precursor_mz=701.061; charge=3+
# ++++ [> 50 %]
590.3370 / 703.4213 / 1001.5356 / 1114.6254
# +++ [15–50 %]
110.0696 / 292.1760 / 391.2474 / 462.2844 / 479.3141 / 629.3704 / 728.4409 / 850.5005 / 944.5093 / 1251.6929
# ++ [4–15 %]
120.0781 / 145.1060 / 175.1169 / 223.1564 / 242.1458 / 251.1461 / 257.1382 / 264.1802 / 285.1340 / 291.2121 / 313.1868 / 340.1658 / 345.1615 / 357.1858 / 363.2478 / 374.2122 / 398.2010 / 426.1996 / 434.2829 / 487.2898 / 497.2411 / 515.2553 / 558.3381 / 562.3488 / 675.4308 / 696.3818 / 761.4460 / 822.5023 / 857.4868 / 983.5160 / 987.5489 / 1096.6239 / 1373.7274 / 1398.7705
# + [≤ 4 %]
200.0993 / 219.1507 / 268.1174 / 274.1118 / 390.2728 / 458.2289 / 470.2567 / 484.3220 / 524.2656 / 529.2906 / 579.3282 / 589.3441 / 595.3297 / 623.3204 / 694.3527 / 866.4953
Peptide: (itraq4)-FVAQLFHLGSEVAALQAR
Confidence in the match: 0.99
Also possible: nothing close
Modifications: an iTRAQ 4-plex tag on the N-terminus
Explained intensity: 82%
Organism: Acidithiobacillus ferrooxidans
Observed mass: 2100.161 Da
Stretches of unproven order: Q16-A17
Annotation:
1001.5356 y10
590.3370 b4
703.4213 b5
1114.6254 y11
462.2844 b3
110.0696 H immonium
850.5005 b6
629.3704 y6
292.1760 b1
728.4409 y7
391.2474 b2
1251.6929 y12
944.5093 y9
120.0781 F immonium
987.5489 b7
562.3488 a4
558.3381 y5
857.4868 y8
983.5160 y10-H2O
675.4308 a5
1398.7705 y13
264.1802 a1
285.1340 int(FH)
1096.6239 y11-H2O
487.2898 y4
175.1169 y1
363.2478 a2
434.2829 a3
313.1868 int(AQL)
357.1858 y3-NH3
374.2122 y3
257.1382 int(FH-CO)
1373.7274 b11
579.3282 b9 2+

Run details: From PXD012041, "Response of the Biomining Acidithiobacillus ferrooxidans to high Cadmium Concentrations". Derived from Acidithiobacillus ferrooxidans ATCC 53993. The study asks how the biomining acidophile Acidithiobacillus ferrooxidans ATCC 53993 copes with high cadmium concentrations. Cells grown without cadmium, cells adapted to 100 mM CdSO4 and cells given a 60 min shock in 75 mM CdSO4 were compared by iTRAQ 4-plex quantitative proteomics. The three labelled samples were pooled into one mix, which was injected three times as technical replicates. Conditions of this sample: strain: ATCC 53993; material: cells; itraq mix: control (114), adapted to 100 mM CdSO4 (115), 60 min shock in 75 mM CdSO4 (116). The proteins were cleaved with trypsin. For these measurements the instrument was TripleTOF 5600.